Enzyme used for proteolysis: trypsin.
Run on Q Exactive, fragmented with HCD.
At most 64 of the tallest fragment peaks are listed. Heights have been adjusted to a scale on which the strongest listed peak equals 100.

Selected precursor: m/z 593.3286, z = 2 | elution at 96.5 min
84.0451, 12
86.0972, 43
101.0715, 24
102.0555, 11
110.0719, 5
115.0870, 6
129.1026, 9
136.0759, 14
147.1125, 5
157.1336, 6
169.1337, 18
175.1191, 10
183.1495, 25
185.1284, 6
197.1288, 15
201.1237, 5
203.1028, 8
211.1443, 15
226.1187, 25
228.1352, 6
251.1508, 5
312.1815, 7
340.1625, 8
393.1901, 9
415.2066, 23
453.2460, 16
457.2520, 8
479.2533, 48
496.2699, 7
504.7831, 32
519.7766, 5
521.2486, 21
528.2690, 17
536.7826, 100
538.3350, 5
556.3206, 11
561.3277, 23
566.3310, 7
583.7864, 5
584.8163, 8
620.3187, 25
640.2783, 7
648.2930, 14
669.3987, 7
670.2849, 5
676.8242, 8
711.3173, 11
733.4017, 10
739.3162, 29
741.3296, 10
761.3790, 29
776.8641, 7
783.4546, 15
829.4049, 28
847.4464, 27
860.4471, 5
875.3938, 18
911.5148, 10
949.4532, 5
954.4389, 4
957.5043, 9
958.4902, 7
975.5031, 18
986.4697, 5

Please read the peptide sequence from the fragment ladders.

The precursor ion at m/z 593.3286 carries charge 2+, so its neutral mass is 1184.643 Da.

y ladder, starting at 19.018 for water plus a proton, read from the C-terminus:
y1 175.1191: +156.1013 = R
y3 393.1901: +218.0710 = a gap that fits A + M(+15.99), or M + S (order open)
y4 521.2486: +128.0585 = Q
y5 620.3187: +99.0701 = V
y6 733.4017: +113.0830 = L/I
y7 847.4464: +114.0447 = N
y8 975.5031: +128.0567 = Q
Delta mass, final y ion to intact peptide (MH+): 210.15 = a gap that fits L/I + P (order open)

The b-ion series, read from the N-terminus, with a start of 1.007 (one proton):
b2 211.1443: +210.1370 = a gap that fits L/I + P (order open)
b4 453.2460: +242.1017 = a gap that fits N + Q (order open)
b5 566.3310: +113.0850 = L/I

From these steps alone: {210.1370}QNLVQ{218.0710}R. L is written for L/I.

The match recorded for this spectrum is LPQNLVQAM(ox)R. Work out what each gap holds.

- LP: calculated 210.137, observed 210.1370
- AM(ox): calculated 218.073, observed 218.0710
The whole peptide comes to 1184.634 Da, against 1184.643 measured.

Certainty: 90%
Annotation:
* 175.1191 = y1
* 393.1901 = y3
* 521.2486 = y4
* 620.3187 = y5
* 733.4017 = y6
* 847.4464 = y7
* 975.5031 = y8
* 536.7826 = y9 2+
* 211.1443 = b2
* 453.2460 = b4
* 566.3310 = b5
* 457.2520 = y4-CH4SO
* 556.3206 = y5-CH4SO
* 504.7831 = y9-CH4SO 2+
* 528.2690 = y9-NH3 2+
* 183.1495 = a2
* 538.3350 = a5
* 561.3277 = precursor-CH4SO 2+
* 584.8163 = precursor-NH3 2+
* 340.1625 = internal PQN
* 84.0451 = imm. Q-NH3
* 86.0972 = imm. L/I
* 101.0715 = imm. Q